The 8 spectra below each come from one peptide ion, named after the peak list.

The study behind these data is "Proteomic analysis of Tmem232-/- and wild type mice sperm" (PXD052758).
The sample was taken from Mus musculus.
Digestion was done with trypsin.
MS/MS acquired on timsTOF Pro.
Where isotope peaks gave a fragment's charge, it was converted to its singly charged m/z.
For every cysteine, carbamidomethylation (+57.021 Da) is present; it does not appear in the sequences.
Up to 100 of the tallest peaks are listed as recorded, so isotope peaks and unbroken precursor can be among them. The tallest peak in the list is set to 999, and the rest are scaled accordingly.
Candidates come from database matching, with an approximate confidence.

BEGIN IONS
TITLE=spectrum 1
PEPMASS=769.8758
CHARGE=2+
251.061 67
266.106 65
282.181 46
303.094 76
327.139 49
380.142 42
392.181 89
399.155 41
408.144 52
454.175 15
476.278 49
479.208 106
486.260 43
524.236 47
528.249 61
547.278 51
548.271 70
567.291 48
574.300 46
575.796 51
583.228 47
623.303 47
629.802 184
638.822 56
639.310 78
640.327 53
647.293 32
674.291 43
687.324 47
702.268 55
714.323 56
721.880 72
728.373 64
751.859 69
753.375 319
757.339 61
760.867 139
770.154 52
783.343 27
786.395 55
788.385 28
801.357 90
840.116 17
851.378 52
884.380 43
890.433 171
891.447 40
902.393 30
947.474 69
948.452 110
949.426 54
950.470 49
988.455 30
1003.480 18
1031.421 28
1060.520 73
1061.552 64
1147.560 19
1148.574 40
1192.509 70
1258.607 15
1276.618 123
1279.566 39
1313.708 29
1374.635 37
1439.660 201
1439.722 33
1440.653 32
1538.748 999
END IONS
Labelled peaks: 476.28 (y4), 753.38 (y7 +YGG), 890.43 (y8 +H), 947.47 (y9 +G), 1060.52 (y10 +I), 1147.56 (y11 +S), 574.30 (y11²⁺), 1276.62 (y12 +E), 638.82 (y12²⁺), 1439.66 (y13 +Y), 392.18 (b3 +VYE), 479.21 (b4 +S), 949.43 (b8), 1192.51 (b11 +GGE), 647.29 (b12²⁺ +T), 1258.61 (y12-H2O), 629.80 (y12-H2O²⁺), 988.46 (b9-H2O), 1374.64 (b13-H2O), 760.87 (parent-H2O²⁺), 1538.75 (parent), 380.14 (YES internal), 1440.65 (y13 13C)
Assignment: VYESIGHYGGETVK
Chance of being right: 99%
Other contenders: -
Modifications: none
Mass error: -2.7 ppm
Measured neutral mass: 1537.737 Da

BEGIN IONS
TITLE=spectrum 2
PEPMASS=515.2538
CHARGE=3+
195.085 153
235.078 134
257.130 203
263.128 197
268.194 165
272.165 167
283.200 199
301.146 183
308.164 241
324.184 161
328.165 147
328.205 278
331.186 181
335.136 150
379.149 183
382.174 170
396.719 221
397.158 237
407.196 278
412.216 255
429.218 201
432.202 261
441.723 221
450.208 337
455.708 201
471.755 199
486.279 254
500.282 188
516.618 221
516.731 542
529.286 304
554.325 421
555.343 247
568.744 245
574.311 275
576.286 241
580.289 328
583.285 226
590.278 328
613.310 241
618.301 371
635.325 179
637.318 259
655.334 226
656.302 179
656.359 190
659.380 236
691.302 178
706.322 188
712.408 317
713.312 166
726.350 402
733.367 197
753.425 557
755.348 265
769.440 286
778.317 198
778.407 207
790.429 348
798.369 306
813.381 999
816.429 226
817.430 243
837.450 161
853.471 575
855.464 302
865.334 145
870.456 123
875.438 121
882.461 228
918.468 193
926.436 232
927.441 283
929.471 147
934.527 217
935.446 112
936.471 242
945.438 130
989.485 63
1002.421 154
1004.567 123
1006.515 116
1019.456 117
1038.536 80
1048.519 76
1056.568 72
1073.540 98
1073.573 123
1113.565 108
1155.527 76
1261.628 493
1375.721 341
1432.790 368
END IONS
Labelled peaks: 726.35 (y7), 813.38 (y8 +S), 407.20 (y8²⁺), 1073.54 (y10 +FL), 195.09 (b2 +GH), 618.30 (b5 +LYF), 875.44 (b8 +LSG), 989.49 (b9 +N), 429.22 (b8-H2O²⁺)
Assignment: GHLYFLSGNHAEAK
Chance of being right: 90%
Other contenders: -
Modifications: none
Mass error: -11.9 ppm
Measured neutral mass: 1542.740 Da

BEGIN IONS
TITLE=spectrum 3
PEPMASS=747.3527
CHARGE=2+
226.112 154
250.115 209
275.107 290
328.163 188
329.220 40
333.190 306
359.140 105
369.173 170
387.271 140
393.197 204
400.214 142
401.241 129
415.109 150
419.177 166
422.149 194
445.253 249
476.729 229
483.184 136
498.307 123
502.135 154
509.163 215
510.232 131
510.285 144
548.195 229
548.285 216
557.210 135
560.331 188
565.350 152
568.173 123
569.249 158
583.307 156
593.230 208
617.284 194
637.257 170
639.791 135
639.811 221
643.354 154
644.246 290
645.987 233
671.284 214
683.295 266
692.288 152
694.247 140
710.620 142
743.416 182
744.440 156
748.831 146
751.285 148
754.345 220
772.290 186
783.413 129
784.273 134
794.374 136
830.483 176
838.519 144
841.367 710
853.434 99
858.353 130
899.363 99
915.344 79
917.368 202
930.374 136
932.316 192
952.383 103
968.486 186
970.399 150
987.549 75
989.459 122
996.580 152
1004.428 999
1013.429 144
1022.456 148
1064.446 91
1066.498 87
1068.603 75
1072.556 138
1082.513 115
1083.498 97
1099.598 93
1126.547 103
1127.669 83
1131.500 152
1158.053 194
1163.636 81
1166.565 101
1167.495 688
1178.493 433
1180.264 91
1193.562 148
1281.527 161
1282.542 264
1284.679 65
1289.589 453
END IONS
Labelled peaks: 333.19 (y2 +WK), 754.35 (y5 +CNF), 841.37 (y6 +S), 1004.43 (y7 +Y), 1167.50 (y8 +Y), 1281.53 (y9 +N)
Assignment: LVNYYSCNFWK
Chance of being right: 90%
Other contenders: -
Modifications: only the fixed ones
Mass error: +6.6 ppm
Measured neutral mass: 1492.691 Da

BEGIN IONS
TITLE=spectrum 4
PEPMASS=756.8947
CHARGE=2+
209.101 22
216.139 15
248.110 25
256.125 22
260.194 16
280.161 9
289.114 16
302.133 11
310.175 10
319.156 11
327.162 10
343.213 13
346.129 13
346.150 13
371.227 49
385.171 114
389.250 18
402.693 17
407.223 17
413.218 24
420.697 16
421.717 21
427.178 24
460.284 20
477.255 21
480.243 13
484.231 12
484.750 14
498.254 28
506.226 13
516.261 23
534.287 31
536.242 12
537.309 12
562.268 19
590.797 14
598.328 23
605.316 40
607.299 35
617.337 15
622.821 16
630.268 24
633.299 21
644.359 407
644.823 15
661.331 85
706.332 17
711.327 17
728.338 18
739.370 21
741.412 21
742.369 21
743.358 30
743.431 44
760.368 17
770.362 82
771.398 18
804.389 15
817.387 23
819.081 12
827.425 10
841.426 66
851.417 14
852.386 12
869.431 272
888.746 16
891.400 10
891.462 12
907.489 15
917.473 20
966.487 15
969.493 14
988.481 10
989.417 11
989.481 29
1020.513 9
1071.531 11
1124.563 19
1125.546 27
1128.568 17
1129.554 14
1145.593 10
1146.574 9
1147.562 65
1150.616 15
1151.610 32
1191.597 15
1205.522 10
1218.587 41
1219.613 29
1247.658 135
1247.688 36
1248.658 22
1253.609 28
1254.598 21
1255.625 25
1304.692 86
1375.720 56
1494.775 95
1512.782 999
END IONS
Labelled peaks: 260.19 (y2 +LK), 460.28 (y4 +AE), 644.36 (y6 +PS), 743.43 (y7 +V), 1150.62 (y10 +PFY), 1247.66 (y11 +P), 1304.69 (y12 +G), 1375.72 (y13 +A), 209.10 (b2 +HA), 607.30 (b6), 770.36 (b7 +Y), 869.43 (b8 +V), 966.49 (b9 +P), 1124.56 (b11 +SA), 1253.61 (b12 +E), 371.23 (y3-H2O), 248.11 (b3-H2O), 851.42 (b8-H2O), 742.37 (a7), 1512.78 (parent), 385.17 (PSAE internal), 498.25 (PSAEL internal), 1248.66 (y11 13C)
Assignment: HAGPPFYVPSAELK
Chance of being right: 99%
Other contenders: -
Modifications: none
Mass error: -1.6 ppm
Measured neutral mass: 1511.775 Da

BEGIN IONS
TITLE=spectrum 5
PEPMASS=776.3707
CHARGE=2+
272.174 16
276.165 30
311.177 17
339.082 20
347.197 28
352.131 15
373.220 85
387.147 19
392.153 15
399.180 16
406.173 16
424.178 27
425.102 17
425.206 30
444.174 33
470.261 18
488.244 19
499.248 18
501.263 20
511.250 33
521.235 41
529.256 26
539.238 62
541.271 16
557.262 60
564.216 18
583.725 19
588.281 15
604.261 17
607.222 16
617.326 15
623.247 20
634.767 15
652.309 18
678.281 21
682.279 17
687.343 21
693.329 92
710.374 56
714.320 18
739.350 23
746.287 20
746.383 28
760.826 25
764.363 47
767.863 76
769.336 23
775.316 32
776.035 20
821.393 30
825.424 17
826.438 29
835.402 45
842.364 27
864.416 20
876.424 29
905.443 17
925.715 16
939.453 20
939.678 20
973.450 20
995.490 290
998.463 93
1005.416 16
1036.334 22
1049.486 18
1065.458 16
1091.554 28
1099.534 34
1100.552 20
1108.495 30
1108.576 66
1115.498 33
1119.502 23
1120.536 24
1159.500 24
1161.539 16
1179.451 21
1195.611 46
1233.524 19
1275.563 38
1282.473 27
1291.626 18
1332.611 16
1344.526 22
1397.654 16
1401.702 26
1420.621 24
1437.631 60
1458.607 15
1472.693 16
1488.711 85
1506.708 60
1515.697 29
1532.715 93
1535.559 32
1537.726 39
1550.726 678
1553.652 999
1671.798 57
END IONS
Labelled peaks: 347.20 (y3 +TAR), 710.37 (y6 +YSL), 995.49 (y9 +GNN), 1108.58 (y10 +I), 1195.61 (y11 +S), 1397.65 (y13 +SD), 444.17 (b5), 557.26 (b6 +I), 842.36 (b9 +GNN), 1005.42 (b10 +Y), 1091.55 (y10-NH3), 739.35 (y14-NH3²⁺), 539.24 (b6-H2O), 767.86 (parent-NH3²⁺)
Assignment: GPSDSIGNNYSLTAR
Chance of being right: 90%
Other contenders: -
Modifications: none
Mass error: -3.6 ppm
Measured neutral mass: 1550.727 Da

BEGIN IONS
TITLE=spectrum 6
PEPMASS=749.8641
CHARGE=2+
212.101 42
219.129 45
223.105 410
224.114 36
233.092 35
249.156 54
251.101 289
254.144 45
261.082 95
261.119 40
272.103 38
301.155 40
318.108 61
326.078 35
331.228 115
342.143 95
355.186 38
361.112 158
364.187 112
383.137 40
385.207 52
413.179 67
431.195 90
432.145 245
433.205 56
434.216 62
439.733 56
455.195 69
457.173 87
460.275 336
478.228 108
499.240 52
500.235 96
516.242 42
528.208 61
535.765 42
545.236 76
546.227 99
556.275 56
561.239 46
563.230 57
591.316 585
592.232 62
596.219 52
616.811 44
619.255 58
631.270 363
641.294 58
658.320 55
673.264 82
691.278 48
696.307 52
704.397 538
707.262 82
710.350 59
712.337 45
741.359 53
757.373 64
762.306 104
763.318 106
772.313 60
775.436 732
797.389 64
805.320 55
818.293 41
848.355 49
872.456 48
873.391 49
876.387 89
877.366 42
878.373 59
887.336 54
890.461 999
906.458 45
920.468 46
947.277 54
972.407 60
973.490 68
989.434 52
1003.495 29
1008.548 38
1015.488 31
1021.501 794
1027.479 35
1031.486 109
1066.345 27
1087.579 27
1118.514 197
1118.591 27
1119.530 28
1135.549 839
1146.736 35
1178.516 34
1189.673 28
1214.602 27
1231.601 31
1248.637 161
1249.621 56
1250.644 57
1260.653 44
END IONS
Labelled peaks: 331.23 (y3 +AIK), 460.28 (y4 +E), 591.32 (y5 +M), 704.40 (y6 +I), 775.44 (y7 +A), 890.46 (y8 +D), 1021.50 (y9 +M), 1135.55 (y10 +N), 1248.64 (y11 +L), 251.10 (b2 +SY), 364.19 (b3 +L), 478.23 (b4 +N), 872.46 (y8-H2O), 1003.50 (y9-H2O), 1118.51 (y10-NH3), 1231.60 (y11-NH3), 233.09 (b2-H2O), 707.26 (b6-NH3), 223.11 (a2), 741.36 (parent-NH3²⁺), 431.20 (MDAI internal)
Assignment: SYLNMDAIMEAIK
Chance of being right: 99%
Other contenders: -
Modifications: none
Mass error: -4.7 ppm
Measured neutral mass: 1497.714 Da

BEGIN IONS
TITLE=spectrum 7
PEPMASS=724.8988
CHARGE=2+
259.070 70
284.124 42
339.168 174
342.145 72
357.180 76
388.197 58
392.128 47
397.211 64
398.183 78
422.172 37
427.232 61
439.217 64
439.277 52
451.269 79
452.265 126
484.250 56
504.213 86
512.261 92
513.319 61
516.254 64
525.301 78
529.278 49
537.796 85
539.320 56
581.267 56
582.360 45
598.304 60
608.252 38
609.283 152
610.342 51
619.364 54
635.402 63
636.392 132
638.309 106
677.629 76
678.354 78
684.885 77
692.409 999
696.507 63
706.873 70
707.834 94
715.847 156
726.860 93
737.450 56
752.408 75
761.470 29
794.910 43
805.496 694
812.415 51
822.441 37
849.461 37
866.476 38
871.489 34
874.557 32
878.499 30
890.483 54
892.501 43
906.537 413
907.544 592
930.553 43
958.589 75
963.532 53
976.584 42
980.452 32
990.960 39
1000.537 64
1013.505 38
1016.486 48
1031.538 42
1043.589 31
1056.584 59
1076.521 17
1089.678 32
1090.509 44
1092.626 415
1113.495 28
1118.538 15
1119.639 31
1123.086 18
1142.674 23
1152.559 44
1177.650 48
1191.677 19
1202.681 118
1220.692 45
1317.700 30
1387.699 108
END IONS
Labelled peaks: 451.27 (y3 +LYR), 635.40 (y5 +AI), 692.41 (y6 +G), 805.50 (y7 +L), 906.54 (y8 +T), 1092.63 (y9 +W), 1220.69 (y10 +Q), 357.18 (b3 +EVQ), 1202.68 (y10-H2O), 339.17 (b3-H2O), 529.28 (QWTL internal)
Assignment: EVQWTLGAILYR
Chance of being right: 99%
Other contenders: -
Modifications: none
Mass error: +0.5 ppm
Measured neutral mass: 1447.783 Da

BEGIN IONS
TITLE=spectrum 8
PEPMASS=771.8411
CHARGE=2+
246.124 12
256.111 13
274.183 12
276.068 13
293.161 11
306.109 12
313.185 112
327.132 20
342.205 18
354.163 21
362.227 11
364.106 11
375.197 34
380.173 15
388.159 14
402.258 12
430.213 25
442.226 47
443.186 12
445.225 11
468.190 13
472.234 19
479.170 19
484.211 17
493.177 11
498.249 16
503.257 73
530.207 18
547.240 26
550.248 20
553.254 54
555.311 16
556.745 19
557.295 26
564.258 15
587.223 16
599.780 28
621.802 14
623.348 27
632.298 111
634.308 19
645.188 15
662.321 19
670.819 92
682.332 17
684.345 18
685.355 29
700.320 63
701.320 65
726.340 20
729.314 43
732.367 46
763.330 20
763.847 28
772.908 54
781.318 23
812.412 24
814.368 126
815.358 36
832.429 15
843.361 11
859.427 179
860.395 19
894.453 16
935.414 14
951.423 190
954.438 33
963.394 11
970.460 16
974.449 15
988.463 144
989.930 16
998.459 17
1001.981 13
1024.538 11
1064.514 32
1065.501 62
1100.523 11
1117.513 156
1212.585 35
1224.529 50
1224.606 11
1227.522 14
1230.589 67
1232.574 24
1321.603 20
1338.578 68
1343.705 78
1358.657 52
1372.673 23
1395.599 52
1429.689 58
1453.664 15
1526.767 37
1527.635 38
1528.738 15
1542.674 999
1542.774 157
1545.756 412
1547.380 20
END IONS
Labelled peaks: 553.25 (y4), 700.32 (y5 +F), 814.37 (y6 +N), 951.42 (y7 +H), 1064.51 (y8 +I), 1224.53 (y9 +C), 1338.58 (y10 +N), 1395.60 (y11 +G), 479.17 (b4), 729.31 (b6 +IH), 843.36 (b7 +N), 701.32 (a6), 815.36 (a7), 763.33 (parent-NH3²⁺), 1542.67 (parent)
Assignment: FGNCIHNFCAFR
Chance of being right: 90%
Other contenders: -
Modifications: only the fixed ones
Mass error: +1.3 ppm
Measured neutral mass: 1541.668 Da